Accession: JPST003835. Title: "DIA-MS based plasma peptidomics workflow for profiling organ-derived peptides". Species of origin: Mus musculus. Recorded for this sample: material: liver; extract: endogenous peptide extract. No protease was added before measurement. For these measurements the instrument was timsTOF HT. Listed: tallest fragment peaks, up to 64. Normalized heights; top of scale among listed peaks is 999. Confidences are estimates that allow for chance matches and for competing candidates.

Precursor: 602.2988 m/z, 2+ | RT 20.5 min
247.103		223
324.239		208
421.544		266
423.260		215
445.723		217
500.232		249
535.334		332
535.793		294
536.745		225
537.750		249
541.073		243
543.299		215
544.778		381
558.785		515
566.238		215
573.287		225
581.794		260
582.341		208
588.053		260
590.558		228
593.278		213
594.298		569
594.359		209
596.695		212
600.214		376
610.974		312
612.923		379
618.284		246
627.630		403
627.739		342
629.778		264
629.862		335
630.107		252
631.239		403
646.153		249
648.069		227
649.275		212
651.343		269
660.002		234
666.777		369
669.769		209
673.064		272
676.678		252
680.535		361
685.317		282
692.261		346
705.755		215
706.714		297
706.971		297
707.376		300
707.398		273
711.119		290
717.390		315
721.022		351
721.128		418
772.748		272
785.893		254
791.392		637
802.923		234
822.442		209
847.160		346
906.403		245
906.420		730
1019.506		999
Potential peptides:
1. SPLDSTARDEL - 99%
Chemical formula: C49H82N14O21
Calculated monoisotopic mass: 1202.5779 Da
Bond coverage: 6 of 10
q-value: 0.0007
Organism: Mus musculus
Matched peaks:
1019.506	y9
906.420	y8
791.392	y7
558.785	y10++
500.232	b5
536.745	b10++